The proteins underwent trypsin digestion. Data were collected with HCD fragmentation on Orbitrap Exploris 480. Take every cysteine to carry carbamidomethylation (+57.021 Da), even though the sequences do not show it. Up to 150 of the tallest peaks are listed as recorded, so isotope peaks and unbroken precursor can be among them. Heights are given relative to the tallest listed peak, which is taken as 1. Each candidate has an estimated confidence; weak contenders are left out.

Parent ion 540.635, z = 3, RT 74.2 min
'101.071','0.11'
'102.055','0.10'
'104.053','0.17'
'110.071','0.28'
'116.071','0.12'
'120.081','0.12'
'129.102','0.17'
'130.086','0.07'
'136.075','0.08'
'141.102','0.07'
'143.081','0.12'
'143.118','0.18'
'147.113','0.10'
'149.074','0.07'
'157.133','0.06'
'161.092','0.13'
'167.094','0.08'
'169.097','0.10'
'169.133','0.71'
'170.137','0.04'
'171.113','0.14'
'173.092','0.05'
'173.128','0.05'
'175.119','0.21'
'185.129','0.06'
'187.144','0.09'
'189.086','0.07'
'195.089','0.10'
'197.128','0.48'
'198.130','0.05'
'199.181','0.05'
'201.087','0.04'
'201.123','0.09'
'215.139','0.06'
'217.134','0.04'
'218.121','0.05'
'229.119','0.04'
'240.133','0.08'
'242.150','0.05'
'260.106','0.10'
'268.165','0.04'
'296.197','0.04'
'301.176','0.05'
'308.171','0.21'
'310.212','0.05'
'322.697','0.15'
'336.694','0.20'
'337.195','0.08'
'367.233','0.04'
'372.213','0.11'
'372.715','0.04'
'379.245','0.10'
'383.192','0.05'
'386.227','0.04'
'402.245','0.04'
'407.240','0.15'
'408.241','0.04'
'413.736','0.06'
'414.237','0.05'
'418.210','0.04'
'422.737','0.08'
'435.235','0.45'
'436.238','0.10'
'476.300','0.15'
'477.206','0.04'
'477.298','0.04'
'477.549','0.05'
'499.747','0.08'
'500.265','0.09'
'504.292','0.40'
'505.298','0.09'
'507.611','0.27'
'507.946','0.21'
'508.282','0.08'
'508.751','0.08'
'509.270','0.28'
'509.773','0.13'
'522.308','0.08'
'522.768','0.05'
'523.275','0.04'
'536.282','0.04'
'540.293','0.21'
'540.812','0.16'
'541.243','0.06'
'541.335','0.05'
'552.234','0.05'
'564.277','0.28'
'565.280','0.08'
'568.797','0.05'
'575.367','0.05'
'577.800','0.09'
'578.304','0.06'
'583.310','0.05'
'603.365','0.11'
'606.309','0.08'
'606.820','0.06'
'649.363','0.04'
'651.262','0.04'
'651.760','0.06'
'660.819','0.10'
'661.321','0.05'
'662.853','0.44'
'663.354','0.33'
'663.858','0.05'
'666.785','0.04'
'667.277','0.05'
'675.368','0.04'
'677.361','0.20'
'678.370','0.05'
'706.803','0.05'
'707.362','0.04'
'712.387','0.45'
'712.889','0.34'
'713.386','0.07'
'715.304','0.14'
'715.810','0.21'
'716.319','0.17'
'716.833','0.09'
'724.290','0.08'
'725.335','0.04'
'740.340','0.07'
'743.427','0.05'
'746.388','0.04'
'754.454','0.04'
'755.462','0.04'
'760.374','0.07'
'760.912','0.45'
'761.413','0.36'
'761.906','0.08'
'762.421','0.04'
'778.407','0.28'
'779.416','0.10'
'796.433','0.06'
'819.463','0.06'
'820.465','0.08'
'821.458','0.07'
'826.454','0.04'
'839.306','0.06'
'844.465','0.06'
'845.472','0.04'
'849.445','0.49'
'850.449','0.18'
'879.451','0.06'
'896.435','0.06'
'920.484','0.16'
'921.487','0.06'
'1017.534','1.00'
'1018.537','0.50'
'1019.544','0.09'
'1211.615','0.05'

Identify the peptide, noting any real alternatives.
VPVLGHPAATLEPYR (very high)

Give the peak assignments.
y1: 175.119
y3: 435.235
y3^2: 218.121
y4: 564.277
y5: 677.361
y6: 778.407
y7: 849.445
y8: 920.484
y9: 1017.534
y9^2: 509.270
y10^2: 577.800
y11: 1211.615
y11^2: 606.309
y12^2: 662.853
y13^2: 712.387
y14^2: 760.912
y14^3: 507.611
b2: 197.128
b3: 296.197
b6: 603.365
b8^2: 386.227
y3-NH3: 418.210
y9-H2O^2: 500.265
y10-H2O^2: 568.797
a2: 169.133
a6: 575.367
int PA-CO: 141.102
int AA: 143.081
int LG-CO: 143.118
int GH-CO: 167.094
int PA: 169.097
int LG: 171.113
int AT: 173.092
int TL-CO: 187.144
int GH: 195.089
int TL: 215.139
int PAA: 240.133
int LGH: 308.171
int PVL: 310.212
int PVLG: 367.233
int VLGH: 407.240
int PVLGH: 504.292
int PAATLE: 583.310
Imm-E: 102.055
Imm-H: 110.071
Imm-Y: 136.075
a2+i: 170.137
b2+i: 198.130
int VLGH+i: 408.241
y3+i: 436.238
int PVLGH+i: 505.298
y14^3+i: 507.946
y14^3+2i: 508.282
y9^2+i: 509.773
y4+i: 565.280
y10^2+i: 578.304
y12^2+i: 663.354
y12^2+2i: 663.858
y5+i: 678.370
y13^2+i: 712.889
y13^2+2i: 713.386
y14^2+i: 761.413
y6+i: 779.416
y7+i: 850.449
y8+i: 921.487
y9+i: 1018.537
y9+2i: 1019.544